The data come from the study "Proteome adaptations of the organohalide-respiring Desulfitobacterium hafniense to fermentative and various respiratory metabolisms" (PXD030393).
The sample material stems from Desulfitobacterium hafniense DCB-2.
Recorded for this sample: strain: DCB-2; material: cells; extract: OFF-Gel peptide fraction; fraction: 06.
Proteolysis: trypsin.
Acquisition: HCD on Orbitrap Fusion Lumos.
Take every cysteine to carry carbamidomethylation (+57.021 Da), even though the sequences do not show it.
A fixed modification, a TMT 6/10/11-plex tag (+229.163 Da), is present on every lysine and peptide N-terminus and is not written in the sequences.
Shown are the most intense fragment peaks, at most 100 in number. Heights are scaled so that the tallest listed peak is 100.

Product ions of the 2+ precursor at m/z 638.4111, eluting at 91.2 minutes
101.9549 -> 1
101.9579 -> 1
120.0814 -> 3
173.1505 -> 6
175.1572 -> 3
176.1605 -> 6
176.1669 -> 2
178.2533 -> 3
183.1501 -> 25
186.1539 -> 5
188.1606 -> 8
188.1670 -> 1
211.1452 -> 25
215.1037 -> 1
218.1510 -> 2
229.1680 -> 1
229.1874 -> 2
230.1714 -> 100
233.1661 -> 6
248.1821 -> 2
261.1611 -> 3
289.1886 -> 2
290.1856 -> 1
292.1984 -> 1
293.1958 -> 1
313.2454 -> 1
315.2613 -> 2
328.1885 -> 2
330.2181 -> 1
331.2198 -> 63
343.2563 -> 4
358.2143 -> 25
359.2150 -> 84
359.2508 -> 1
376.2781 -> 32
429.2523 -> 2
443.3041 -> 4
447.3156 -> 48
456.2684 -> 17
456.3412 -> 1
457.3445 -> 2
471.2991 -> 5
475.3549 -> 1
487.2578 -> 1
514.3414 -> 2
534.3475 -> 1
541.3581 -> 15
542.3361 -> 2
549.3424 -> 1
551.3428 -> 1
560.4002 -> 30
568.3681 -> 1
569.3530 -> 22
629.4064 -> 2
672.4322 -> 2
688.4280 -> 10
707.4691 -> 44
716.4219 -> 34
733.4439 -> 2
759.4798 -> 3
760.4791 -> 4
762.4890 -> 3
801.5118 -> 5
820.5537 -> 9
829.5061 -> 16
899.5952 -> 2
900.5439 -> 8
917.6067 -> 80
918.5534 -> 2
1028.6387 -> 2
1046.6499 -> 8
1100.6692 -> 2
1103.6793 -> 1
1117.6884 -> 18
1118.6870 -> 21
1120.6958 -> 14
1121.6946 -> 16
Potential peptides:
1. EPIFIAK (firm)
PTMs: only the fixed ones
Chemical formula: C56[13C]8H104N10[15N]2O14
Calculated mass: 1274.8004 Da
Precursor error: +5.7 ppm
Explained intensity: 80%
Backbone bonds with an ion: 6 of 6
Source protein: Glutamate-1-semialdehyde 2,1-aminomutase (hemL, B8G2L6)
Observed mass: 1274.808 Da
Order not shown by the fragments: none
What each peak is: 376.2781 = y1 +K, 447.3156 = y2 +A, 560.4002 = y3 +I, 707.4691 = y4 +F, 820.5537 = y5 +I, 917.6067 = y6 +P, 359.2150 = b1 +E, 456.2684 = b2 +P, 569.3530 = b3 +I, 716.4219 = b4 +F, 829.5061 = b5 +I, 900.5439 = b6 +A, 359.2508 = y1-NH3, 551.3428 = b3-H2O, 331.2198 = a1, 541.3581 = a3, 688.4280 = a4, 801.5118 = a5, 629.4064 = parent-H2O(2+), 183.1501 = int. PI-CO, 211.1452 = int. PI, 233.1661 = int. IF-CO, 261.1611 = int. IF, 358.2143 = int. PIF, 471.2991 = int. PIFI, 542.3361 = int. PIFIA, 120.0814 = imm. F, 230.1714 = intact tag